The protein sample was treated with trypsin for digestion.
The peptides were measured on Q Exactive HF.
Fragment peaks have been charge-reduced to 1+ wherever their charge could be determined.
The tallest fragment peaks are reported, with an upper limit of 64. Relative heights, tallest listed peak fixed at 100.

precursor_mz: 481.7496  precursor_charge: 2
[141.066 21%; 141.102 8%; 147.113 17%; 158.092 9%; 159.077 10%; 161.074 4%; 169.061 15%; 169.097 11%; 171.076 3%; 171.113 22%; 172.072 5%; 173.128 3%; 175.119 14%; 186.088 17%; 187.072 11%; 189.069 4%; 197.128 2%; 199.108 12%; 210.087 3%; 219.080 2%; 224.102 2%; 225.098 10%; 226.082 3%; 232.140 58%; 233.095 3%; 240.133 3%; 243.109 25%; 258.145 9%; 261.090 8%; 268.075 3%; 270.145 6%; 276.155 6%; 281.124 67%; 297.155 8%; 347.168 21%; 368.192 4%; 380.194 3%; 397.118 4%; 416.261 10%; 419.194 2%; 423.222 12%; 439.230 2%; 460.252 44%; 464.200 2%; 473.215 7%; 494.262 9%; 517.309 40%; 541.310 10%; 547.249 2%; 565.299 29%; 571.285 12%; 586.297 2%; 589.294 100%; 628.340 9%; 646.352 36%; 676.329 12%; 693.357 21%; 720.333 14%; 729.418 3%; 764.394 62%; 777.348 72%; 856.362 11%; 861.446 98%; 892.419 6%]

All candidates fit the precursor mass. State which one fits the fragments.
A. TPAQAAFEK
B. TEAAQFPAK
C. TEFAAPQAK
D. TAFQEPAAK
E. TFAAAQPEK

Answer: A

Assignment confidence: 0.99
Fragment annotation: y1 = 147.113, a2 = 171.113, b2 = 199.108, y2-H2O = 258.145, b3 = 270.145, y2 = 276.155, int(PAQ) = 297.155, int(PAQA) = 368.192, b4-H2O = 380.194, int(AAFE) = 419.194, y3 = 423.222, int(PAQAA) = 439.230, y4 = 494.262, y5 = 565.299, int(PAQAAF) = 586.297, y6-NH3 = 676.329, y6 = 693.357, y7 = 764.394, y8 = 861.446